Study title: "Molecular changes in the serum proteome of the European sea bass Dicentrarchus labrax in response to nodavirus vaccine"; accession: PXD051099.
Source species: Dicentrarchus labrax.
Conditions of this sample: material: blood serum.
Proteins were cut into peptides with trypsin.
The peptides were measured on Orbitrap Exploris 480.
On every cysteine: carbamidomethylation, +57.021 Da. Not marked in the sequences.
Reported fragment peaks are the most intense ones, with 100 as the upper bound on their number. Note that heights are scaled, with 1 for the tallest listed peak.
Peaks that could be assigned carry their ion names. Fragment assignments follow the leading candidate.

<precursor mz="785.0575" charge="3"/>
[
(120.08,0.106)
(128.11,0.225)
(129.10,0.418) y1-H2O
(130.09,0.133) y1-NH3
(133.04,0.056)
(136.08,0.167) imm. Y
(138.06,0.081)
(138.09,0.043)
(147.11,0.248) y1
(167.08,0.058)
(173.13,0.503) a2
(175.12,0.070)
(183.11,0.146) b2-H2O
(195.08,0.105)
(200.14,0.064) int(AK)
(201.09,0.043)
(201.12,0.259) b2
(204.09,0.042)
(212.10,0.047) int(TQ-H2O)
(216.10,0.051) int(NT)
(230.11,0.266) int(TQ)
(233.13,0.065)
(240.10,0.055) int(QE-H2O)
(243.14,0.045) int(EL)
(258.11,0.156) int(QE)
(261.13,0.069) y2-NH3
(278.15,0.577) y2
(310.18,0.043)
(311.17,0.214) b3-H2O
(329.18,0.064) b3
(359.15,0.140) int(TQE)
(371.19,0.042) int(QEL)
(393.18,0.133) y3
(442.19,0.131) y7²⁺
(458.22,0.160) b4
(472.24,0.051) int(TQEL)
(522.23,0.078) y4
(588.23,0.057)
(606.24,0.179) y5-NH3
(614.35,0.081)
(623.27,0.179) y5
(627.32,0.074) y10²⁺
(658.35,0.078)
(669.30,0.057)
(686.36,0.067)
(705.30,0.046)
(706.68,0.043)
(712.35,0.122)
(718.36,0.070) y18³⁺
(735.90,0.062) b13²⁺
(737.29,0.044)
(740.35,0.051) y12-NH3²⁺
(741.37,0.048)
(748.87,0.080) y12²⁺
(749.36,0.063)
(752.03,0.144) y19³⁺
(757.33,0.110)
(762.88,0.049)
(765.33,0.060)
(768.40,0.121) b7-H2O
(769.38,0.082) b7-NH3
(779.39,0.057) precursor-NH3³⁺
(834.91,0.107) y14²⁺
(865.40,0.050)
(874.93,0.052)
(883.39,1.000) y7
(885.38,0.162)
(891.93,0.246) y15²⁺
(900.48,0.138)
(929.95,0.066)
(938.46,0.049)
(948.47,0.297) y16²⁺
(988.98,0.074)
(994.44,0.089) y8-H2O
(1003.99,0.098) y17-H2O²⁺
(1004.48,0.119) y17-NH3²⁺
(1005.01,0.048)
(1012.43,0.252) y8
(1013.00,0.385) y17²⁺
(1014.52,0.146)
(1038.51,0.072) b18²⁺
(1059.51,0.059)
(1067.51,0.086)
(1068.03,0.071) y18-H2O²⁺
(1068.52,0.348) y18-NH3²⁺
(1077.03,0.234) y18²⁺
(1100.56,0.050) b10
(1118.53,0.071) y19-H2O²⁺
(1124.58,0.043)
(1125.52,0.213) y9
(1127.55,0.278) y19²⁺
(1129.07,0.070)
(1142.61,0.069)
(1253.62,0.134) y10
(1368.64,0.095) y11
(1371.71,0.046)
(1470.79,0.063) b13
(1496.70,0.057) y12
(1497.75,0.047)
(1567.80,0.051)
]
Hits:
  VTQELNTAKDKLEPYTEDMK	99%
Modifications: none
Mass error: -0.5 ppm
Cleavages seen: 17 of 19
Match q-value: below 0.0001
Protein's organism: Dicentrarchus labrax
Stretches of unproven order: T7-A8, P14-Y15